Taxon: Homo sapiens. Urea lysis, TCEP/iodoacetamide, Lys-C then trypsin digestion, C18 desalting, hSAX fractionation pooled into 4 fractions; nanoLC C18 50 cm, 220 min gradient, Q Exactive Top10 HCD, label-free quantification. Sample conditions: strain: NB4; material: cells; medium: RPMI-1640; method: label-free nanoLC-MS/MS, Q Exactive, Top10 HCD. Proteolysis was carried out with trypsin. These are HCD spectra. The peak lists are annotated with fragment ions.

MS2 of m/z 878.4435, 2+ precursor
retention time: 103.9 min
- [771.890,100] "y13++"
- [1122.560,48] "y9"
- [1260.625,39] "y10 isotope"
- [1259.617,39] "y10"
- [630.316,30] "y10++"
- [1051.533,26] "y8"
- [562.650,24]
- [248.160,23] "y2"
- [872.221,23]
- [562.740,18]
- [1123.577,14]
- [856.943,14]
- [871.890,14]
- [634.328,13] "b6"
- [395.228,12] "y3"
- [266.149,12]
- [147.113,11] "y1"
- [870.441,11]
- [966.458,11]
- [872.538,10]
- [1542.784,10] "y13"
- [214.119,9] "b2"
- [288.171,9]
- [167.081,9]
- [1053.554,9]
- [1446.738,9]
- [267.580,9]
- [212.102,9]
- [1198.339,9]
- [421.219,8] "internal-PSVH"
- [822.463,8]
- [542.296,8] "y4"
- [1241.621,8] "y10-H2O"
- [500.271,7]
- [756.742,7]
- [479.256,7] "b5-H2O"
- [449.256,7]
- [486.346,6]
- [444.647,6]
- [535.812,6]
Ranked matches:
1. [Carbamyl]-GLPSVHAFNTFFFTK [99%]
Modifications: carbamylation on the N-terminus | Precursor error: -3.2 ppm | Cleavages seen: 8 of 14 | Protein: Sentrin-specific protease 1 (SENP1, Q9P0U3) | Position in protein: 486-500